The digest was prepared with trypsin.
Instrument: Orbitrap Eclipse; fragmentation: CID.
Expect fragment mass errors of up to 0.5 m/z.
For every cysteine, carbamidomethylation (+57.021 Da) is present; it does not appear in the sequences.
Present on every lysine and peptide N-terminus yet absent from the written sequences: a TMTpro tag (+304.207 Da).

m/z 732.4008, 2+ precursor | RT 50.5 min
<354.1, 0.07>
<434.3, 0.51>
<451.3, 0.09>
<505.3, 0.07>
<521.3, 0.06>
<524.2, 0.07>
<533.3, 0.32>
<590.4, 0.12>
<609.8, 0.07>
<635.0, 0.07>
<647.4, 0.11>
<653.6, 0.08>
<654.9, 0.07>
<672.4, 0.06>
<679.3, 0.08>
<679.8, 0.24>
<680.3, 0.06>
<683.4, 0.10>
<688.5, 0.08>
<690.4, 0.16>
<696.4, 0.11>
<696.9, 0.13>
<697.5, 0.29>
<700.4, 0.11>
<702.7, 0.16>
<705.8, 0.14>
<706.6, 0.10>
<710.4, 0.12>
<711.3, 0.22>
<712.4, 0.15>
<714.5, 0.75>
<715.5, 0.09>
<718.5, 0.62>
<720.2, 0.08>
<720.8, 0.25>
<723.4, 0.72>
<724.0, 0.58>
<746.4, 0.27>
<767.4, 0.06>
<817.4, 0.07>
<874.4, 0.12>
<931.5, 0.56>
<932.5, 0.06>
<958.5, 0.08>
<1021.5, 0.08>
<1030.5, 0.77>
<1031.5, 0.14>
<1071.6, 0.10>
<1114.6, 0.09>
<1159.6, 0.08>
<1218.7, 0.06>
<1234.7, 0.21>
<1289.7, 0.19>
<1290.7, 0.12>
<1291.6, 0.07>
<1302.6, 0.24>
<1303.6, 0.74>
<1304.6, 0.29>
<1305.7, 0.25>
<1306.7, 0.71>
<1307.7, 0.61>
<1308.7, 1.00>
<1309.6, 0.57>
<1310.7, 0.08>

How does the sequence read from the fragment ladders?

From precursor m/z 732.4008 and charge 2+, the neutral mass comes to 1462.787 Da.

The y ions, taken from the C-terminus, build up from water plus a proton (19.018):
y? 521.3: +502.3 = a gap (residues unknown)
y? 746.4: +225.1 = possibly P + Q (order not shown)
y? 817.4: +71.0 = A
y? 874.4: +57.0 = G
y? 931.5: +57.1 = G
y? 1030.5: +99.0 = V
Gap between the last y ion and the whole peptide (MH+): 433.3 = E with the terminal +304.21

b series, reading in from the N-terminus, initial value a proton (1.007):
b1 434.3: +433.3 = E with the terminal +304.21
b2 533.3: +99.0 = V
b3 590.4: +57.1 = G
b4 647.4: +57.0 = G
b5 718.5: +71.1 = A
b? 1071.6: +353.1 = a gap (residues unknown)
b? 1218.7: +147.1 = F
b? 1289.7: +71.0 = A
The last b ion falls 156.1 short of MH+ minus water, which corresponds to R

Given the precursor mass, the b ion at 1071.6 and the y ion at 521.3 break bonds that are 128.1 apart: Q

Result: EVGGA<225.1>QFAR, incomplete where a mass is shown.

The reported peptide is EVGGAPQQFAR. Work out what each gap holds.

The gap of 225.1 is PQ, calculated 225.111.
Calculated mass 1462.785 Da; observed 1462.787 Da.

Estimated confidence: 99%
Peaks accounted for: 434.3 = b1; 505.3 = a2; 521.3 = y4; 533.3 = b2; 590.4 = b3; 647.4 = b4; 690.4 = a5; 700.4 = b5-H2O; 718.5 = b5; 723.4 = precursor-H2O²⁺; 746.4 = y6; 817.4 = y7; 874.4 = y8; 931.5 = y9; 932.5 = y9 isotope; 1030.5 = y10; 1031.5 = y10 isotope; 1071.6 = b8; 1218.7 = b9; 1289.7 = b10; 1290.7 = b10 isotope